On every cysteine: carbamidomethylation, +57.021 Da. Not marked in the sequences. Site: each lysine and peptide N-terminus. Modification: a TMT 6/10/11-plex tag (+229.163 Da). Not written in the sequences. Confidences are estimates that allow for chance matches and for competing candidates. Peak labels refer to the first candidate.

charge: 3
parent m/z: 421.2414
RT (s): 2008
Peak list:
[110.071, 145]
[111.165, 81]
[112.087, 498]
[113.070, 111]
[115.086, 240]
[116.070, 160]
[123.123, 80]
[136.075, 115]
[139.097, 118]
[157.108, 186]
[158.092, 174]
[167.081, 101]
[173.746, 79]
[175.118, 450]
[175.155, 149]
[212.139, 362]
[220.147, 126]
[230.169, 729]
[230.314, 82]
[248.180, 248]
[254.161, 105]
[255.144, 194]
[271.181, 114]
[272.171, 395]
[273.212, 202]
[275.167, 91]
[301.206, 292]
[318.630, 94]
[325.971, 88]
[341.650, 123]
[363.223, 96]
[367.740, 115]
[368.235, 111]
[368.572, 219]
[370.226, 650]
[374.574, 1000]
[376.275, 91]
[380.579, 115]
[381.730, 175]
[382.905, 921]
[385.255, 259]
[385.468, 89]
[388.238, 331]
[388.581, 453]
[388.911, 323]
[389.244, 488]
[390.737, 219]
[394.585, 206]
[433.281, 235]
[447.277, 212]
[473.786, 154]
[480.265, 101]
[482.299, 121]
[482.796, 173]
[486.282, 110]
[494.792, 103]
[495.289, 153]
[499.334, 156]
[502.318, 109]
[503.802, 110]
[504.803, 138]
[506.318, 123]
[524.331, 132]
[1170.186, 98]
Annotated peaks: 175.12 y1; 272.17 y2; 385.26 y3; 271.18 y4^2; 301.21 b1; 157.11 y1-H2O; 158.09 y1-NH3; 254.16 y2-H2O; 255.14 y2-NH3; 524.33 y4-NH3; 389.24 y6-NH3^2; 370.23 b2-H3PO4; 273.21 a1; 388.58 prec-H3PO4^3; 112.09 imm R-NH3; 230.17 intact tag
Peptide matches:
#1 AS(+79.97)PRRLPR (0.99)
Modifications: phosphorylation on S2
Molecular formula: C48[13C]4H94N18[15N]O15P
Theoretical neutral mass: 1260.7019 Da
Error: +0.4 ppm
Intensity explained: 38%
Bond coverage: 5 of 7
From protein: Translocon-associated protein subunit alpha (SSR1, P43307)
Species: Homo sapiens
Measured neutral mass: 1260.702 Da

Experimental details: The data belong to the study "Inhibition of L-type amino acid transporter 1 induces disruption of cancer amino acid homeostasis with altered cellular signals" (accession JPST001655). Source species: Homo sapiens. Conditions of this sample: material: biliary tract cancer cells; strain: KKU-100; time: 30 min; extract: Fe(III)-IMAC phosphopeptide enrichment. Protein cleavage by trypsin. Source instrument: Q Exactive.